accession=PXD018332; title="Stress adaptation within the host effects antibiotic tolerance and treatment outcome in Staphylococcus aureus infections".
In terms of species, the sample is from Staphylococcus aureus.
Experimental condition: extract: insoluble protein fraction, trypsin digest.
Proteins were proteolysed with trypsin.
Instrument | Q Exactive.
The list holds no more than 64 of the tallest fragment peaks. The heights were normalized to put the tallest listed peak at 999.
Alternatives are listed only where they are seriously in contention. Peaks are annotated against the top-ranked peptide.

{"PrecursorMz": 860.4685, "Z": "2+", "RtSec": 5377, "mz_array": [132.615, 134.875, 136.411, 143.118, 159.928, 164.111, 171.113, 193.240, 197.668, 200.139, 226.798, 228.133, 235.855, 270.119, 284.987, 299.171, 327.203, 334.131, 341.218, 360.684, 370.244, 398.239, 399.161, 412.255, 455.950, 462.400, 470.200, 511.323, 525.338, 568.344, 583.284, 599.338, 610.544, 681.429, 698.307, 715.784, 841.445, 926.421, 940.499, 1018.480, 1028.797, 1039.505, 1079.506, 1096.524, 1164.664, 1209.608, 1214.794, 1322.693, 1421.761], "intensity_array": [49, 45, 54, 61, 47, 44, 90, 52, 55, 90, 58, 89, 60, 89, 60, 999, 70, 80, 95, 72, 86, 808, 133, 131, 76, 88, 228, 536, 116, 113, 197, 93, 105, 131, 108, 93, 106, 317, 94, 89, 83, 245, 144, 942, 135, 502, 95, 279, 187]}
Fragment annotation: y(2) (270.119), y(3) (399.161), y(4) (470.200), y(5) (583.284), y(6) (698.307), y(8) (926.421), y(9) (1039.505), y(10) (1096.524), y(11) (1209.608), y(12) (1322.693), y(13) (1421.761), b(2) (171.113), b(3) (299.171), b(4) (398.239), b(5) (511.323), b(7) (681.429), y(10)-NH3 (1079.506), a(2) (143.118), a(4) (370.244), internal-VQ-CO (200.139), internal-VQ (228.133), internal-VQV (327.203), internal-QVI (341.218)
Suggested sequence: AVQVIIGIVEDIAENH
Estimated confidence: 99%
Competing matches: nothing close
PTMs: none; Elemental formula: C76H126N20O25; Monoisotopic mass: 1718.9203 Da; Bonds covered: 12 of 15; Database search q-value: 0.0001; Measured neutral mass: 1718.922 Da